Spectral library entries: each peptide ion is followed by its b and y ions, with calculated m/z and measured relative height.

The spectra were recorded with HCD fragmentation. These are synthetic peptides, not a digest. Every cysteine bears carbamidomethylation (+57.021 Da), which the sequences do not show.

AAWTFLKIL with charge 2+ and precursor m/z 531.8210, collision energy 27
132.10 100 y1
143.08 58 b2
245.19 66 y2
329.16 56 b3
373.28 55 y3
430.21 32 b4
460.78 37 y7++
486.36 45 y4
577.28 16 b5
633.43 73 y5
690.36 29 b6
734.48 71 y6
818.46 14 b7
920.56 11 y7
931.54 22 b8

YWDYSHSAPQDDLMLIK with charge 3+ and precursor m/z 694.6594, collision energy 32
147.11 66 y1
260.20 66 y2
350.15 77 b2
373.28 33 y3
426.67 5 b6++
465.18 24 b3
470.19 8 b7++
504.32 25 y4
505.70 4 b8++
536.79 66 y9++
554.23 3 b9++
572.31 3 y10++
617.41 32 y5
684.35 40 y12++
715.27 2 b5
727.87 18 y13++
732.43 23 y6
733.29 8 b12++
789.83 2 b13++
809.40 15 y14++
852.33 3 b6
866.91 74 y15++
939.36 7 b7
959.95 27 y16++
975.52 14 y8
1010.40 16 b8
1072.57 100 y9
1143.61 31 y10
1230.64 37 y11
1367.70 4 y12
1454.73 2 y13
1578.65 2 b13

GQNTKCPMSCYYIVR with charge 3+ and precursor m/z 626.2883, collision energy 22
175.12 6 y1
186.09 33 b2
274.19 6 y2
300.13 4 b3
345.16 2 b6++
357.20 2 y5++
387.27 11 y3
393.68 9 b7++
401.18 6 b4
437.22 9 y6++
459.20 9 b8++
480.73 9 y7++
502.72 9 b9++
550.33 28 y4
582.73 6 b10++
594.78 17 y9++
664.27 4 b11++
674.80 9 y10++
689.30 11 b6
713.40 28 y5
738.84 15 y11++
745.80 4 b12++
789.37 20 y12++
846.39 100 y13++
873.43 24 y6
917.40 7 b8
960.46 44 y7
1004.43 4 b9
1164.46 2 b10
1188.55 6 y9
1348.58 2 y10

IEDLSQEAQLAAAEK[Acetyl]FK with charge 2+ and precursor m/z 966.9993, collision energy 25
147.11 10 y1
243.13 14 b2
294.18 18 y2
358.16 62 b3
464.29 27 y3
471.24 21 b4
558.28 12 b5
593.33 37 y4
664.37 52 y5
686.34 18 b6
688.36 8 y12++
731.88 3 y13++
735.40 82 y6
788.42 7 y14++
806.44 100 y7
815.38 31 b7
845.94 7 y15++
886.42 19 b8
910.46 5 y16++
919.52 69 y8
1014.47 31 b9
1047.58 64 y9
1118.62 94 y10
1127.56 31 b10
1198.59 19 b11
1247.66 72 y11
1269.63 11 b12
1340.67 8 b13
1375.72 46 y12
1462.75 61 y13
1575.84 6 y14
1639.82 2 b15
1690.86 5 y15